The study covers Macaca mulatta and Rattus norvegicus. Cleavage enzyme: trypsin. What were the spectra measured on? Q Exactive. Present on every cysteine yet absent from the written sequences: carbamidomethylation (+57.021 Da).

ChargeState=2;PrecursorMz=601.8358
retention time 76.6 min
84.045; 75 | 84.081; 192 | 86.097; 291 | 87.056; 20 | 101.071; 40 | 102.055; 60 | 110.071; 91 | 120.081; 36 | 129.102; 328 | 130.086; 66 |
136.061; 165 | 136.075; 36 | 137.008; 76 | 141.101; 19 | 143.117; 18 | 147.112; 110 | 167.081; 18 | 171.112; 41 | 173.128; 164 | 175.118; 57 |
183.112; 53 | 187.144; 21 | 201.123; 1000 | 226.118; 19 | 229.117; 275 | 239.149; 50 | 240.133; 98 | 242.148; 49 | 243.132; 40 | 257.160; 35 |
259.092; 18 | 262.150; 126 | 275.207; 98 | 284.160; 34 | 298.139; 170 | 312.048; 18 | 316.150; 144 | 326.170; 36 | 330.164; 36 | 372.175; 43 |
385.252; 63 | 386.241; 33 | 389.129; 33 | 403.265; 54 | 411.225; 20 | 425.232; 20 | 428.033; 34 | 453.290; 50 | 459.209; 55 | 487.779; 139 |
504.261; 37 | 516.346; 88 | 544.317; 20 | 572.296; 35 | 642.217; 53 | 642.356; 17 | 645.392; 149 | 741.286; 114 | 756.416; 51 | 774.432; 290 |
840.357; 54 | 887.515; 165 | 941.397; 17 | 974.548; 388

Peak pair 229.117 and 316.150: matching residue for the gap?
For a gap of 87.033, the match is serine (S), with residue mass 87.032.

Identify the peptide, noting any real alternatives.
DLSLEEIQKK
Confidence: 99%

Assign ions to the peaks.
imm. E-H2O at 84.045, imm. K-NH3 at 84.081, imm. L/I at 86.097, imm. Q at 101.071, imm. E at 102.055, y1-H2O at 129.102, y1-NH3 at 130.086, y1 at 147.112, a2 at 201.123, b2 at 229.117, internal IQ at 242.148, internal LE at 243.132, internal QK at 257.160, internal EE at 259.092, y2 at 275.207, b3-H2O at 298.139, b3 at 316.150, internal SLE at 330.164, internal LEE at 372.175, y3-H2O at 385.252, y3-NH3 at 386.241, y3 at 403.265, b4-H2O at 411.225, internal SLEE at 459.209, y8 2+ at 487.779, y4 at 516.346, y9 2+ at 544.317, y5 at 645.392, y6-H2O at 756.416, y6 at 774.432, y7 at 887.515, y8 at 974.548

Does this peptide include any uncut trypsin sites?
1, on the C-terminal side of K9.

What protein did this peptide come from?
Stathmin (Stmn1, P13668, Rattus norvegicus), residues 44 to 53 (shared; other genes: 8).

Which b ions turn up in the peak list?
b2 and b3.